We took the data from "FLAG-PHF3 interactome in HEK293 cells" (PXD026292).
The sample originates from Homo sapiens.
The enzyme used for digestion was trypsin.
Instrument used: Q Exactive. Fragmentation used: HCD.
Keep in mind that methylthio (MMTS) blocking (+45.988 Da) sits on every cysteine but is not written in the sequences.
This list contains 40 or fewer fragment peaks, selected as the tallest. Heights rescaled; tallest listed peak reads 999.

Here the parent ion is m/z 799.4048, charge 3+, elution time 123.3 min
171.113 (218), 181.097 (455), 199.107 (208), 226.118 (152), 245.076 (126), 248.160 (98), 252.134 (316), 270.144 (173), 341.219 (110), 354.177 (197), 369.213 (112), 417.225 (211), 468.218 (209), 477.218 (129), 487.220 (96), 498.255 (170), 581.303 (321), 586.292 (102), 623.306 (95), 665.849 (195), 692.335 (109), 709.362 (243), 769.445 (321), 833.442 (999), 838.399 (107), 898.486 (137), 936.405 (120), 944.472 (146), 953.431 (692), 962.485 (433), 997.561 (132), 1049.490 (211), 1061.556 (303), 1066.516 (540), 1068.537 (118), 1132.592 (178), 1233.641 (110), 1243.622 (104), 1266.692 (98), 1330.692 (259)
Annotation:
| m/z | ion |
|---|---|
| 833.442 | y7+ |
| 953.431 | b8+ |
| 1066.516 | b9+ |
| 181.097 | int PT-H2O |
| 962.485 | y8+ |
| 769.445 | y7-CH4SO+ |
| 581.303 | b5+ |
| 252.134 | int PTA-H2O |
| 1061.556 | y9+ |
| 1330.692 | y12+ |
| 709.362 | b6+ |
| 171.113 | int AV |
| 1049.490 | b9-NH3+ |
| 417.225 | y7++ |
| 468.218 | b4+ |
| 199.107 | int PT |
| 354.177 | b3+ |
| 665.849 | y12++ |
| 1132.592 | y10+ |
| 270.144 | int PTA |
| 498.255 | int PTAVE |
| 226.118 | b2+ |
| 944.472 | y8-H2O+ |
| 898.486 | y8-CH4SO+ |
| 997.561 | y9-CH4SO+ |
| 245.076 | int ED |
| 936.405 | b8-NH3+ |
| 369.213 | int PTAV |
| 1233.641 | y11+ |
| 692.335 | b6-NH3+ |
| 838.399 | b7+ |
| 586.292 | int PLM(ox)EV |
| 248.160 | y2+ |
| 1266.692 | y12-CH4SO+ |
| 487.220 | int EPLM(ox) |
| 623.306 | y5+ |
Peptide candidates:
1. PQQNLQEDLPTAVEPLM(ox)EVTK (near certain, 99%)
Molecular formula: C103H170N26O37S | Calculated mass: 2395.1941 Da | Share of listed intensity explained: 95% | Bonds covered: 15 of 20 | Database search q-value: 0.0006 | Protein's organism: Homo sapiens | Observed mass: 2395.193 Da | Residues the ladder does not order: P1-Q2, P15-L16, M17-V19, T20-K21